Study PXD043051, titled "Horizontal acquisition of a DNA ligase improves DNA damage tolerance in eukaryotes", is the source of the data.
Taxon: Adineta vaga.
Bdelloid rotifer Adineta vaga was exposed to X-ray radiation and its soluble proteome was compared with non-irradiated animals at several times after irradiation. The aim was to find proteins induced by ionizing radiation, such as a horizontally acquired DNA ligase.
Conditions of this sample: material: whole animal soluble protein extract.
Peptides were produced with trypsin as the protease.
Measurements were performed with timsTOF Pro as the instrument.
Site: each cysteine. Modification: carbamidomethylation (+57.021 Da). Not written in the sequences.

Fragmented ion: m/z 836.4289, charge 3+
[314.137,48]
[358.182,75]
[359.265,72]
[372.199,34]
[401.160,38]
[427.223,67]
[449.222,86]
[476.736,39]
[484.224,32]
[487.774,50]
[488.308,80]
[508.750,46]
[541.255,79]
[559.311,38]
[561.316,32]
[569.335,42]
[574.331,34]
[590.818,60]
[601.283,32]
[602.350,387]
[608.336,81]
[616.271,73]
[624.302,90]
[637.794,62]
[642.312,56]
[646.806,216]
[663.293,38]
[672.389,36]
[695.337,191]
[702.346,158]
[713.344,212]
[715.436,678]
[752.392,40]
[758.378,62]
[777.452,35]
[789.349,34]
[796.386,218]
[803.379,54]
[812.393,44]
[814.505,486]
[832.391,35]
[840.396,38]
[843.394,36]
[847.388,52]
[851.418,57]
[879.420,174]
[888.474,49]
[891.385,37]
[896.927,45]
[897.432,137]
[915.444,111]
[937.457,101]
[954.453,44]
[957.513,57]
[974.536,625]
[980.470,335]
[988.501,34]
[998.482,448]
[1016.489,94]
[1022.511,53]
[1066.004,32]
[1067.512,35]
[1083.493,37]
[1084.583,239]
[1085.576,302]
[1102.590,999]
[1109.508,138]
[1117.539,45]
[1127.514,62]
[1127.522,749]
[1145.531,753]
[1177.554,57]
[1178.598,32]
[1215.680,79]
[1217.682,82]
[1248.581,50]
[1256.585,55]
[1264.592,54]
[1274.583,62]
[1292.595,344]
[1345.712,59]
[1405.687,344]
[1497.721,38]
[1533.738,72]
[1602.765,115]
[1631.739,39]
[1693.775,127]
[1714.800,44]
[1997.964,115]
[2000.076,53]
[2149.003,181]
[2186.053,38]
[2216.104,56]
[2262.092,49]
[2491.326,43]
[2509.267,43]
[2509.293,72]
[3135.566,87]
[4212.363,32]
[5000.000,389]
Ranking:
1. TPDIGGTATTTQFIECVLNEIVK - 99%
PTMs: only the fixed ones | Formula: C109H179N27O38S | Theoretical neutral mass: 2506.2625 Da | Precursor error: +0.9 ppm | Share of listed intensity explained: 45% | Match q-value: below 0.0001 | Measured neutral mass: 2506.265 Da | Order taken from the database: T1-D3, Q12-E15, V22-K23
Fragment annotation: 314.137: b3; 359.265: y3; 427.223: b4; 487.774: y8++; 488.308: y4; 541.255: b6; 602.350: y5; 624.302: b7-H2O; 642.312: b7; 695.337: b8-H2O; 713.344: b8; 715.436: y6; 796.386: b9-H2O; 814.505: y7; 897.432: b10-H2O; 915.444: b10; 957.513: y8-NH3; 974.536: y8; 988.501: a11; 998.482: b11-H2O; 1016.489: b11; 1085.576: y9-H2O; 1127.522: b12-NH3; 1274.583: b13-NH3; 1345.712: y11-H2O; 1533.738: b15; 1693.775: b16; 2149.003: b20; 2262.092: b21